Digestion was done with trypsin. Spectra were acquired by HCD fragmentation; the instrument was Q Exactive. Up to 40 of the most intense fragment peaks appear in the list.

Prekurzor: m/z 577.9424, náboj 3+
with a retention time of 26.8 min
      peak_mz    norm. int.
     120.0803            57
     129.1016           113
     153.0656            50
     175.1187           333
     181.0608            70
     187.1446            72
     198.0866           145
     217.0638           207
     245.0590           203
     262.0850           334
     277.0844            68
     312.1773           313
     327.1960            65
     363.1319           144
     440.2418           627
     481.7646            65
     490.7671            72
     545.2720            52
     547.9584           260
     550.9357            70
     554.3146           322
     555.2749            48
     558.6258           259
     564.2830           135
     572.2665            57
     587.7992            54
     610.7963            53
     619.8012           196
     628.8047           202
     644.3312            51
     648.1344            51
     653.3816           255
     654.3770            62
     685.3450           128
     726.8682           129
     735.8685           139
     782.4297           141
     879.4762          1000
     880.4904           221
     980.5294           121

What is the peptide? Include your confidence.
- M[Oxidation]NTLEM[Oxidation]TPEVK[GG]HR | 99%

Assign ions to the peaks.
175.1187 -> y1; 198.0866 -> b2-CH4SO; 245.0590 -> b2-NH3; 262.0850 -> b2; 277.0844 -> int EM[Oxidation]; 312.1773 -> y2; 327.1960 -> y4^2; 363.1319 -> b3; 440.2418 -> y6^2; 481.7646 -> y7-H2O^2; 490.7671 -> y7^2; 554.3146 -> y3; 555.2749 -> y8-H2O^2; 564.2830 -> y8^2; 572.2665 -> precursor-NH3^3; 619.8012 -> y9-H2O^2; 628.8047 -> y9^2; 653.3816 -> y4; 685.3450 -> y10^2; 726.8682 -> y11-H2O^2; 735.8685 -> y11^2; 782.4297 -> y5; 879.4762 -> y6; 980.5294 -> y7

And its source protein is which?
Heme oxygenase 1 (Hmox1, P14901), residues 186 to 198.

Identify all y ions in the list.
y1, y2, y3, y4, y5, y6, y7, y8, y9, y10 and y11.

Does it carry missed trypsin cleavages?
There are none.

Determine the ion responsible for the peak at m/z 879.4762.
m/z 879.4762 is assigned as y6, that is, the last 6 residues (PEVKHR), charge 1+.